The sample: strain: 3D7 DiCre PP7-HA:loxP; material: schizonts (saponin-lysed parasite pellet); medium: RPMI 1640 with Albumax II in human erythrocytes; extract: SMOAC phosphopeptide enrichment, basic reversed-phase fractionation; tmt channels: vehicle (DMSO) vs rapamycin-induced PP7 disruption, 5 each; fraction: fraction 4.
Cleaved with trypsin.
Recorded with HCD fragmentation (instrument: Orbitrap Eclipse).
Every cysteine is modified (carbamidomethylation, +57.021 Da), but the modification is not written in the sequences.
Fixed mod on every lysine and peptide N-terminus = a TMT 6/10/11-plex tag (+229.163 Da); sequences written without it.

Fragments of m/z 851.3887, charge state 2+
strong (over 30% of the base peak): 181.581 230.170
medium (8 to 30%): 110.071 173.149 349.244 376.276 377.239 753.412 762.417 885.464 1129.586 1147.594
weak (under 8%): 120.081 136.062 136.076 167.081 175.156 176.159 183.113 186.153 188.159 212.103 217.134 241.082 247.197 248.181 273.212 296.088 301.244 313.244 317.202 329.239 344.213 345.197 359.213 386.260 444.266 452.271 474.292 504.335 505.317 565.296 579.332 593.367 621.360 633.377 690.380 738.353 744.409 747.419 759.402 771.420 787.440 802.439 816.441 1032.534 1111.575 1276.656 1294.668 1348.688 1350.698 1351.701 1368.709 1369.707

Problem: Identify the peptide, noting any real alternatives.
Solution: FPFS(+79.97)S(+79.97)NEQK
Probability correct: 99%

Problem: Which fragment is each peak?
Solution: 120.08 = immonium F, 230.17 = intact tag, 349.24 = a1, 376.28 = y1, 377.24 = b1, 474.29 = b2, 504.34 = y2, 593.37 = a3, 621.36 = b3, 633.38 = y3, 690.38 = b4-H3PO4, 747.42 = y4, 816.44 = y5-H3PO4

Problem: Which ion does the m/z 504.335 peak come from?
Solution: What appears at m/z 504.335 is y2, namely the last 2 residues (QK), charge 1+.

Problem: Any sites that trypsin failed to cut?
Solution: No missed sites.

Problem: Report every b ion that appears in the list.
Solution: b1, b2 and b3.